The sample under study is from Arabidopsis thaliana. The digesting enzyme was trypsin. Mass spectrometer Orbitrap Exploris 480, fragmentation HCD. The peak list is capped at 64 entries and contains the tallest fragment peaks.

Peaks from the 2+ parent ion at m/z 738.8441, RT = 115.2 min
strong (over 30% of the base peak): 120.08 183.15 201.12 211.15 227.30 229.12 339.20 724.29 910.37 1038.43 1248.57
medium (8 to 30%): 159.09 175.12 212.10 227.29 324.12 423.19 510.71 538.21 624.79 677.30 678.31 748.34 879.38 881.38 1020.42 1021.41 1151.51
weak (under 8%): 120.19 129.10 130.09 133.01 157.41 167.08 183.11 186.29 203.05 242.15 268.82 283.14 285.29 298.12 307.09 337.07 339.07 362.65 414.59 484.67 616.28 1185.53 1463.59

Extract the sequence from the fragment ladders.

At charge 2+, a precursor m/z of 738.8441 gives a neutral mass of 1475.674 Da.

Beginning at water plus a proton (19.018), read the y ions from the C-terminus:
y1 175.12: +156.10 = R
y2 324.12: +149.00 = C(+45.99)
y3 423.19: +99.07 = V
y4 538.21: +115.02 = D
y5 724.29: +186.08 = W
y6 910.37: +186.08 = W
y7 1038.43: +128.06 = Q
y8 1151.51: +113.08 = L/I
y9 1248.57: +97.06 = P
Step from the final y ion to the whole peptide (MH+): 228.11 = a gap that could be D + L/I, or E + V, or M + P

Putting the steps together: (228.11 Da)PLQWWDVC(mmts)R. This is not a full sequence. L is written for L/I.

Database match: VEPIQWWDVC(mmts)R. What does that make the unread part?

Gap 228.11 -> VE (228.111)
The whole peptide comes to 1475.669 Da, against 1475.674 measured.

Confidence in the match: 99%
Assignments:
175.12,y(1)
324.12,y(2)
423.19,y(3)
538.21,y(4)
724.29,y(5)
362.65,y(5)^2
910.37,y(6)
1038.43,y(7)
1151.51,y(8)
1248.57,y(9)
624.79,y(9)^2
229.12,b(2)
307.09,y(2)-NH3
1020.42,y(7)-H2O
1021.41,y(7)-NH3
510.71,y(7)-H2O^2
616.28,y(9)-NH3^2
201.12,a(2)
183.15,internal PI-CO
211.15,internal PI
242.15,internal IQ
339.20,internal PIQ
159.09,Imm-W